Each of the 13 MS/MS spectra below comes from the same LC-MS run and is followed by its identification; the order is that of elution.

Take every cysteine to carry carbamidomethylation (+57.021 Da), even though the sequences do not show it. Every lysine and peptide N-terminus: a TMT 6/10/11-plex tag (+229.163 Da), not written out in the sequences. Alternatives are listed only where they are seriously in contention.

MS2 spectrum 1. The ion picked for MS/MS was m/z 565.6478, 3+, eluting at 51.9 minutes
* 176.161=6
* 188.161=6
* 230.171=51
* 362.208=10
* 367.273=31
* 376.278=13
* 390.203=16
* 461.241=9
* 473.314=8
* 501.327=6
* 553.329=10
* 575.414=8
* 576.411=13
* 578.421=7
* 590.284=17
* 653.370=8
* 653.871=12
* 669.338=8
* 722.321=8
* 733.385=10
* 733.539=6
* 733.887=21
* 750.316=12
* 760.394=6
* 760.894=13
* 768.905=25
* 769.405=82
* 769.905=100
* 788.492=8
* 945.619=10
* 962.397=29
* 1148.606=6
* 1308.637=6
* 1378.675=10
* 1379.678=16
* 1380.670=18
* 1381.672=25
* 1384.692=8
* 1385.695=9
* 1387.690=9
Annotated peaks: {"230.171": "tag ion", "362.208": "a1", "367.273": "y2 2+", "376.278": "y1", "390.203": "b1", "461.241": "b2", "473.314": "y4 2+", "553.329": "y5 2+", "590.284": "b3", "653.370": "y7 2+", "653.871": "y7 2+ isotope", "722.321": "a4", "733.539": "y2", "750.316": "b4", "945.619": "y4", "962.397": "b6"}
Peptide call: CAECPDKK, probability 0.99
PTMs: only the fixed ones | Formula: C63[13C]12H126N15[15N]3O21S2 | Calculated mass: 1693.9100 Da | Mass error: +6.8 ppm | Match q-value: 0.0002 | Protein's organism: Desulfitobacterium hafniense

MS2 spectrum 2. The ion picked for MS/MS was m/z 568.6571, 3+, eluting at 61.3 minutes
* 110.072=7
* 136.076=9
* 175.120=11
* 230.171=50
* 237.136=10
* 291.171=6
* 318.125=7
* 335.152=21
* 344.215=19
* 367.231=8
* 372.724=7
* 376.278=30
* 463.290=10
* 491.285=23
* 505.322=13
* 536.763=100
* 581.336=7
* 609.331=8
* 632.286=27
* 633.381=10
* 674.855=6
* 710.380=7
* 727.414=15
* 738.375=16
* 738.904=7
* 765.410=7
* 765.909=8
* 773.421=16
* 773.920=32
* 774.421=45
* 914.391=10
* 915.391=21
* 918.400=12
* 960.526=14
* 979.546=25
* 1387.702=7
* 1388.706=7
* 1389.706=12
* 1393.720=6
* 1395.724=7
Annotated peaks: {"230.171": "tag ion", "344.215": "b1", "372.724": "b4 2+", "376.278": "y1", "463.290": "a2", "491.285": "b2", "505.322": "y2", "633.381": "y3", "727.414": "b4-NH3", "960.526": "y6"}
Peptide call: NFPRPTEQEK, probability 0.99
PTMs: only the fixed ones | Formula: C70[13C]8H124N18[15N]2O22 | Calculated mass: 1702.9408 Da | Mass error: +5.1 ppm | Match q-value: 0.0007 | Protein's organism: Desulfitobacterium hafniense

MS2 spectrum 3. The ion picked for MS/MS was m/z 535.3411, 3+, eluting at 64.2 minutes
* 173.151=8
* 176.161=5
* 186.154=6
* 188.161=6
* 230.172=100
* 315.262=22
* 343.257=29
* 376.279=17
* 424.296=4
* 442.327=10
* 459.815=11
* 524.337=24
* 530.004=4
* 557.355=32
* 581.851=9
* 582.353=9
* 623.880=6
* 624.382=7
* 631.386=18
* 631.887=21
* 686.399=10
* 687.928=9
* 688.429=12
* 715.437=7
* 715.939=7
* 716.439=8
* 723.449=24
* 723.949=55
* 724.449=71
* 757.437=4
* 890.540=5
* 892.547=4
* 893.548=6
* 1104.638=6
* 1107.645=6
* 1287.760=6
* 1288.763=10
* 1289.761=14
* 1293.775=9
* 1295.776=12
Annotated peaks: {"230.172": "tag ion", "315.262": "a1", "343.257": "b1", "376.279": "y1", "424.296": "y3 2+", "442.327": "b2", "459.815": "y4 2+", "524.337": "y5 2+", "557.355": "b3", "581.851": "y6 2+", "582.353": "y6 2+ isotope", "631.386": "y7 2+", "631.887": "y7 2+ isotope", "686.399": "b4", "757.437": "b5"}
Peptide call: IVDEANKK, probability 0.99
PTMs: only the fixed ones | Formula: C63[13C]12H129N14[15N]3O20 | Calculated mass: 1602.9913 Da | Mass error: +6.3 ppm | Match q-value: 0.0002 | Protein's organism: Desulfitobacterium hafniense

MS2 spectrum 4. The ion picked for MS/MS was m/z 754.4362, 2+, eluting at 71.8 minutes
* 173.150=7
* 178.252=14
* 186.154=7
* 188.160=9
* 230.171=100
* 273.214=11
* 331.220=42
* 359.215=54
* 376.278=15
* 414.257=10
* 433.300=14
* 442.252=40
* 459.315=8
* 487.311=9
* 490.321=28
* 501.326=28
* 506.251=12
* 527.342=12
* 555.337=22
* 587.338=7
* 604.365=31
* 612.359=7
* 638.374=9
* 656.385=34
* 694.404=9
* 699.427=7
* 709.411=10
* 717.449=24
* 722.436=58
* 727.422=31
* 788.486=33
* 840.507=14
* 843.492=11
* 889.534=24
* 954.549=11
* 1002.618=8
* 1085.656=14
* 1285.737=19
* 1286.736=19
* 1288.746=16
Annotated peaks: {"230.171": "tag ion", "331.220": "a1", "359.215": "b1", "376.278": "y1", "433.300": "y2", "442.252": "b2-CH4SO", "490.321": "y3", "506.251": "b2", "555.337": "b3-CH4SO", "587.338": "y4-NH3", "604.365": "y4", "656.385": "b4-CH4SO", "717.449": "y5", "722.436": "p-CH4SO 2+", "727.422": "b5-CH4SO", "788.486": "y6", "840.507": "b6-CH4SO", "889.534": "y7", "954.549": "b7-CH4SO", "1002.618": "y8", "1085.656": "y9-CH4SO"}
Peptide call: EM(ox)ITALNGGK, probability 0.99
PTMs: oxidation on M2 | Formula: C59[13C]8H116N14[15N]2O20S | Calculated mass: 1506.8482 Da | Mass error: +6.4 ppm | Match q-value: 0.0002 | Protein's organism: Desulfitobacterium hafniense

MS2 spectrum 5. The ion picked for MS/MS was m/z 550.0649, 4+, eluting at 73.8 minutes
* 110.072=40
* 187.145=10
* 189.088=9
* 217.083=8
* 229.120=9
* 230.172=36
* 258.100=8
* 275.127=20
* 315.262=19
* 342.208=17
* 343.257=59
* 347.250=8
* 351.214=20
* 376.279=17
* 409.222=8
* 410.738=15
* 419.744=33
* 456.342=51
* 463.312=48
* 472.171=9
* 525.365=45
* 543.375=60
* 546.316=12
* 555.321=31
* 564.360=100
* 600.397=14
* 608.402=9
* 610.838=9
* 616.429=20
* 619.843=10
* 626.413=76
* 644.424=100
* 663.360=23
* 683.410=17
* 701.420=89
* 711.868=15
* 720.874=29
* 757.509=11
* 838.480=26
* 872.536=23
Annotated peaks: {"110.072": "H immonium", "189.088": "internal-ST", "217.083": "internal-SE", "229.120": "internal-LD", "230.172": "tag ion", "275.127": "internal-HH", "315.262": "a1", "342.208": "y4-H2O 2+", "343.257": "b1", "351.214": "y4 2+", "376.279": "y1", "409.222": "internal-GTIH", "410.738": "y5-H2O 2+", "419.744": "y5 2+", "456.342": "b2", "463.312": "y2", "525.365": "b3-H2O", "543.375": "b3", "546.316": "y8-H2O 2+", "555.321": "y8 2+", "564.360": "y3", "610.838": "y9-H2O 2+", "616.429": "a4", "619.843": "y9 2+", "626.413": "b4-H2O", "644.424": "b4", "663.360": "y10 2+", "683.410": "y4-H2O", "701.420": "y4", "711.868": "y11-H2O 2+", "720.874": "y11 2+", "757.509": "b5", "838.480": "y5", "872.536": "b6"}
Peptide call: IISTLDSEGTIHHTSK, probability 0.99
PTMs: only the fixed ones | Formula: C90[13C]8H163N23[15N]2O31 | Calculated mass: 2196.2156 Da | Mass error: +6.8 ppm | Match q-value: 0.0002 | Protein's organism: Desulfitobacterium hafniense

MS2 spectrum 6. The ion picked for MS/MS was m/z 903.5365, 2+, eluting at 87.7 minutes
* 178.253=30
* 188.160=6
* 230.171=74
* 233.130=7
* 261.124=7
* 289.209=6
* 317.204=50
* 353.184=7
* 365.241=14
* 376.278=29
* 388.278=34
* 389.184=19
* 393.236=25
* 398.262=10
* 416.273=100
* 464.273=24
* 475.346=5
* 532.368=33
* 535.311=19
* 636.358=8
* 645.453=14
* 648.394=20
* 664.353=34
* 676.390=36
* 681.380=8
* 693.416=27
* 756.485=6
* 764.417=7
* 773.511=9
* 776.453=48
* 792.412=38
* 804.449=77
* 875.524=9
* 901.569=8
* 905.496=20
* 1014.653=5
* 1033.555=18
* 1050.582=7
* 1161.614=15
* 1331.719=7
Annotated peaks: {"230.171": "tag ion", "365.241": "a1", "376.278": "y1", "393.236": "b1", "464.273": "b2", "475.346": "y2", "532.368": "y3", "535.311": "b3", "636.358": "a4", "645.453": "y4", "664.353": "b4", "756.485": "y5-NH3", "764.417": "a5", "773.511": "y5", "792.412": "b5", "901.569": "y6", "905.496": "b6", "1014.653": "y7", "1033.555": "b7", "1161.614": "b8", "1331.719": "b10"}
Peptide call: YAAEQLQQIGVK, probability 0.99
PTMs: only the fixed ones | Formula: C76[13C]8H138N18[15N]2O23 | Calculated mass: 1805.0453 Da | Mass error: +7.3 ppm | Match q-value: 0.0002 | Protein's organism: Desulfitobacterium hafniense

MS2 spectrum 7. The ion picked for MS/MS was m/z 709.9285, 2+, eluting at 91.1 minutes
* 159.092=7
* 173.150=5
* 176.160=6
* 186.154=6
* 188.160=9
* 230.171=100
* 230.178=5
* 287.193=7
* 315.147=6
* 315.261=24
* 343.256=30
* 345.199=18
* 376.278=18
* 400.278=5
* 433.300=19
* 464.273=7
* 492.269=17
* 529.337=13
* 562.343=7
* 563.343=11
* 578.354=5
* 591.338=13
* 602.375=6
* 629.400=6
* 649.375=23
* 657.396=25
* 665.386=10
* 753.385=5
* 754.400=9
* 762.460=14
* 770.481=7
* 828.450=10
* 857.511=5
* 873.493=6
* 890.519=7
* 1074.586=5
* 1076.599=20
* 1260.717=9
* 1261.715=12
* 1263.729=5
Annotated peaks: {"159.092": "W immonium", "230.171": "tag ion", "315.147": "internal-WQ", "315.261": "a1", "343.256": "b1", "376.278": "y1", "433.300": "y2", "529.337": "b2", "562.343": "y3", "629.400": "a3", "649.375": "y4", "657.396": "b3", "762.460": "y5", "770.481": "b4", "857.511": "b5", "873.493": "y6-NH3", "890.519": "y6", "1076.599": "y7"}
Peptide call: IWQISEGK, probability 0.99
PTMs: only the fixed ones | Formula: C60[13C]8H109N13[15N]2O17 | Calculated mass: 1417.8335 Da | Mass error: +6.3 ppm | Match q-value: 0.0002 | Protein's organism: Desulfitobacterium hafniense

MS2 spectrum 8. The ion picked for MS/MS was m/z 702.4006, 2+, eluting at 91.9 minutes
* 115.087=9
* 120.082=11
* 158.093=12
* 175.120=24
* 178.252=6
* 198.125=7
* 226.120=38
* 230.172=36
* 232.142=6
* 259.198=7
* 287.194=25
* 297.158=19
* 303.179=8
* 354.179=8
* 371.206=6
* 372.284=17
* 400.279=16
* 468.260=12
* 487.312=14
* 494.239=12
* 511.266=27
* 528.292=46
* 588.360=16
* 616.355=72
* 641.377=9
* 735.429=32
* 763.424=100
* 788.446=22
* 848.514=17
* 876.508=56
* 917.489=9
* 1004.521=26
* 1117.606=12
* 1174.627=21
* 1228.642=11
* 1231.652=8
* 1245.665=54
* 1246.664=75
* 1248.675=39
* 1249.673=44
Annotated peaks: {"120.082": "F immonium", "158.093": "y1-NH3", "175.120": "y1", "198.125": "internal-PQ-CO", "226.120": "internal-PQ", "230.172": "tag ion", "232.142": "y2", "259.198": "a1", "287.194": "b1", "297.158": "internal-PQA", "303.179": "y3", "354.179": "internal-PQAG", "372.284": "a2", "400.279": "b2", "487.312": "b3", "511.266": "y5-NH3", "528.292": "y5", "588.360": "a4", "616.355": "b4", "641.377": "y6", "735.429": "a5", "763.424": "b5", "788.446": "y7", "848.514": "a6", "876.508": "b6", "917.489": "y8", "1004.521": "y9", "1117.606": "y10"}
Peptide call: GLSEFIPQAGR, probability 0.99
PTMs: only the fixed ones | Formula: C60[13C]4H103N16[15N]O18 | Calculated mass: 1402.7772 Da | Mass error: +6.8 ppm | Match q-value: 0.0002 | Protein's organism: Desulfitobacterium hafniense

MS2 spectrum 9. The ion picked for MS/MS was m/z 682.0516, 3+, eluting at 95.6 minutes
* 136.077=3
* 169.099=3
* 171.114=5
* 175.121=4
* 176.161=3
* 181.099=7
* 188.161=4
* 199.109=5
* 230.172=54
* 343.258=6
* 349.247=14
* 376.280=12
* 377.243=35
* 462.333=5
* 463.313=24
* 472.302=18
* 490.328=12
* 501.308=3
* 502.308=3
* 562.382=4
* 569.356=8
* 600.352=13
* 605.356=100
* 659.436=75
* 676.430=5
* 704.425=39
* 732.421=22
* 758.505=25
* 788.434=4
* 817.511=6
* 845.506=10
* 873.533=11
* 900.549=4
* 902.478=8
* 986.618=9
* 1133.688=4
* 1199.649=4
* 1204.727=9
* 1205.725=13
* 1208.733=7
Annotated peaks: {"136.077": "Y immonium", "175.121": "y1", "230.172": "tag ion", "343.258": "b1", "472.302": "b2", "569.356": "b3", "600.352": "y6", "732.421": "b4", "788.434": "y8", "817.511": "a5", "845.506": "b5", "902.478": "y9", "1199.649": "y12"}
Peptide call: LEPYIPTVNSTPAVSAR, probability 0.99
PTMs: only the fixed ones | Formula: C89[13C]4H151N22[15N]O28 | Calculated mass: 2043.1203 Da | Mass error: +6.2 ppm | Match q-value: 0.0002 | Protein's organism: Desulfitobacterium hafniense
Likely also present: FIDVPVSK, charge 2, m/z 681.93; its peaks: y1 376.280, y2 463.313, b2 490.328, y3 562.382, b3 605.356, y4 659.436, b4 704.425, y5 758.505, y6 873.533, b6 900.549, y7 986.618

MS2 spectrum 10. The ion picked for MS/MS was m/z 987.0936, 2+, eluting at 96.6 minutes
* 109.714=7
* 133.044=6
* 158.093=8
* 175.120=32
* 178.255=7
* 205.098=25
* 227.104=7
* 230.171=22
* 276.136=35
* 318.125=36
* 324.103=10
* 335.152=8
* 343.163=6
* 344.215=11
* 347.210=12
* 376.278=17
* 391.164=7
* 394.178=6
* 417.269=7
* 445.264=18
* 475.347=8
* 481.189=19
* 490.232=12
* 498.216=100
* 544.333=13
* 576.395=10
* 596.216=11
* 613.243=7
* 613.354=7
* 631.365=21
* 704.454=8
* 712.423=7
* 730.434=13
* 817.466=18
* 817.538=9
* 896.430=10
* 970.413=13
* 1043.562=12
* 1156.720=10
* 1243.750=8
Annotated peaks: {"230.171": "tag ion", "344.215": "b1", "376.278": "y1", "417.269": "a2", "445.264": "b2", "475.347": "y2", "544.333": "b3", "576.395": "y3", "613.354": "b4-H2O", "631.365": "b4", "704.454": "y4", "712.423": "b5-H2O", "730.434": "b5", "817.466": "b6", "817.538": "y5", "1043.562": "b8", "1156.720": "y8", "1243.750": "y9"}
Peptide call: NTVSVSPEILQTVK, probability 0.99
PTMs: only the fixed ones | Formula: C82[13C]8H155N19[15N]2O27 | Calculated mass: 1972.1610 Da | Mass error: +5.9 ppm | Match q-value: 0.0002 | Protein's organism: Desulfitobacterium hafniense

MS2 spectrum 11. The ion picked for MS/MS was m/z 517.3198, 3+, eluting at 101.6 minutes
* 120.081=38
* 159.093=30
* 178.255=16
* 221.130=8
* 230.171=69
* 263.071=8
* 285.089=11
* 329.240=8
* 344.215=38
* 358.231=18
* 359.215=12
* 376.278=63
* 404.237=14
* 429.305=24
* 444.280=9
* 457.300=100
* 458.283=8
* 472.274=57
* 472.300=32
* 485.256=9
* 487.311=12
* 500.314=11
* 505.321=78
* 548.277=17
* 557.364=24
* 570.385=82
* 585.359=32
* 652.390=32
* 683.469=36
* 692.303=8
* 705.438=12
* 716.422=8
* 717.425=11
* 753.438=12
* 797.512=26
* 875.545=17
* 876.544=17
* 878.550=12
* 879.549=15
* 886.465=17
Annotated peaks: {"120.081": "F immonium", "230.171": "tag ion", "344.215": "b1", "376.278": "y1", "429.305": "a2", "457.300": "b2", "487.311": "y2-H2O", "505.321": "y2", "570.385": "b3", "652.390": "y3", "683.469": "b4", "753.438": "y4", "797.512": "b5"}
Peptide call: NILLNTFEK, probability 0.99
PTMs: only the fixed ones | Formula: C66[13C]8H122N14[15N]2O19 | Calculated mass: 1548.9281 Da | Mass error: +6.1 ppm | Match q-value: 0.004 | Protein's organism: Desulfitobacterium hafniense

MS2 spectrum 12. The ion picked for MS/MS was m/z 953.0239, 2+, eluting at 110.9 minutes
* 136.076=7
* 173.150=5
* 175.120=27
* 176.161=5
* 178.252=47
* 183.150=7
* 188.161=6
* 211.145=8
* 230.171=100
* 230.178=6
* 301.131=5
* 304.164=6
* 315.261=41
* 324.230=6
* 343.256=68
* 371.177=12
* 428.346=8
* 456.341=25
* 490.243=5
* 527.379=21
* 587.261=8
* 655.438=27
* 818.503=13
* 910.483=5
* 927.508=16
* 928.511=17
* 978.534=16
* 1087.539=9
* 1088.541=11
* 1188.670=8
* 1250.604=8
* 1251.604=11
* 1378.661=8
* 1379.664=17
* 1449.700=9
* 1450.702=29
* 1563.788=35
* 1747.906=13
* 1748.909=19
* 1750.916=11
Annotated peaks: {"136.076": "Y immonium", "175.120": "y1", "183.150": "internal-PL-CO", "211.145": "internal-PL", "230.171": "tag ion", "301.131": "internal-NW", "304.164": "y2", "315.261": "a1", "324.230": "internal-PLI", "343.256": "b1", "371.177": "internal-CPL", "428.346": "a2", "456.341": "b2", "490.243": "y3", "527.379": "b3", "587.261": "y4-NH3", "655.438": "b4", "818.503": "b5", "910.483": "y7-NH3", "927.508": "y7", "928.511": "y7 isotope", "978.534": "b6", "1087.539": "y8", "1088.541": "y8 isotope", "1188.670": "b8", "1250.604": "y9", "1251.604": "y9 isotope", "1378.661": "y10", "1449.700": "y11"}
Peptide call: IIAQYCPLINWER, probability 0.99
PTMs: only the fixed ones | Formula: C85[13C]4H138N21[15N]O22S | Calculated mass: 1904.0181 Da | Mass error: +7.9 ppm | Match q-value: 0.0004 | Protein's organism: Desulfitobacterium hafniense

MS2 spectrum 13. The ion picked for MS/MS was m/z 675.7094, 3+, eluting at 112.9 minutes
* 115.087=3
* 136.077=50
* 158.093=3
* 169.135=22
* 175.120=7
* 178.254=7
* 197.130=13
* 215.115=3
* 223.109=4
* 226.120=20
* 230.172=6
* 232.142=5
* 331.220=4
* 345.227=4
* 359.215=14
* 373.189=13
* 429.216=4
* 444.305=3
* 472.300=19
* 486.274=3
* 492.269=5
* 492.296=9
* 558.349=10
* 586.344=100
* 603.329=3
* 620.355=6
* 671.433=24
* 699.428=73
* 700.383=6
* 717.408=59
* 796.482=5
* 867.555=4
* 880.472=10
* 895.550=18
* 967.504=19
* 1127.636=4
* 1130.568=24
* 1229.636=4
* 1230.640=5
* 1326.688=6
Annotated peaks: {"136.077": "Y immonium", "158.093": "y1-NH3", "169.135": "internal-PV-CO", "175.120": "y1", "197.130": "internal-PV", "215.115": "y2-NH3", "226.120": "internal-PQ", "230.172": "tag ion", "232.142": "y2", "331.220": "a1", "345.227": "y3", "359.215": "b1", "373.189": "internal-PQF", "444.305": "a2", "472.300": "b2", "486.274": "internal-PQFL", "492.296": "y4", "558.349": "a3", "586.344": "b3", "603.329": "y5-NH3", "620.355": "y5", "671.433": "a4", "699.428": "b4", "700.383": "y6-NH3", "717.408": "y6", "796.482": "b5", "867.555": "a6", "880.472": "y7", "895.550": "b6", "967.504": "y8", "1127.636": "b8-H2O", "1130.568": "y9", "1229.636": "y10", "1230.640": "y10 isotope", "1326.688": "y11"}
Peptide call: ELNIPVYSYPQFLGR, probability 0.99
PTMs: only the fixed ones | Formula: C93[13C]4H146N21[15N]O25 | Calculated mass: 2024.0934 Da | Mass error: +6.4 ppm | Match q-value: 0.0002 | Protein's organism: Desulfitobacterium hafniense

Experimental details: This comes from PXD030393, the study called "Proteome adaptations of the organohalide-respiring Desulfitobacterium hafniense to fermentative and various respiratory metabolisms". The sample derives from Desulfitobacterium hafniense DCB-2. Sample conditions: strain: DCB-2; material: cells; extract: OFF-Gel peptide fraction; fraction: 07. The sample was digested using trypsin. The measurements used Orbitrap Fusion Lumos as the mass spectrometer and HCD for fragmentation.